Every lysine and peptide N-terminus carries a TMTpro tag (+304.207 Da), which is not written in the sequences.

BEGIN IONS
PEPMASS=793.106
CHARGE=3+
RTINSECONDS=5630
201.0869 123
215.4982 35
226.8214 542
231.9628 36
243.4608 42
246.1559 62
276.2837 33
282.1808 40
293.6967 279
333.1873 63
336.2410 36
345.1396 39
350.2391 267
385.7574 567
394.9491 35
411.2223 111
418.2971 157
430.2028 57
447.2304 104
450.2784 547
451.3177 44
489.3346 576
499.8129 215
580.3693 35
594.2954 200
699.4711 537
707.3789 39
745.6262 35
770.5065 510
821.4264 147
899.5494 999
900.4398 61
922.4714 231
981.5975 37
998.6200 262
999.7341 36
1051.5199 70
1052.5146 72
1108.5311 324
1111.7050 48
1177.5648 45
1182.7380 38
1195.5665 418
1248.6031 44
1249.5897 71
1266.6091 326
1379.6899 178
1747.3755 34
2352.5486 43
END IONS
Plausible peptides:
1) LAPLAEVLASGETNLFNSAR (very strong)
Formula: C99[13C]7H174N26[15N]2O33
Calculated monoisotopic mass: 2376.2974 Da
Share of listed intensity explained: 66%
Backbone bonds with an ion: 17 of 19
Measured neutral mass: 2376.296 Da
Order taken from the database: P3-L4, A19-R20
Ion assignments:
  201.0869 int. AE
  246.1559 y2
  282.1808 int. APL
  333.1873 y3
  345.1396 int. ETN
  411.2223 int. PLAE
  418.2971 b1
  430.2028 y4-NH3
  447.2304 y4
  489.3346 b2
  594.2954 y5
  699.4711 b4
  707.3789 y6
  770.5065 b5
  821.4264 y7
  899.5494 b6
  922.4714 y8
  998.6200 b7
  1051.5199 y9
  1052.5146 y9 isotope
  1108.5311 y10
  1111.7050 b8
  1177.5648 y11-H2O
  1182.7380 b9
  1195.5665 y11
  1248.6031 y12-H2O
  1266.6091 y12
  1379.6899 y13

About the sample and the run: For digestion, trypsin was used. Measurements were performed with Orbitrap Fusion Lumos as the instrument.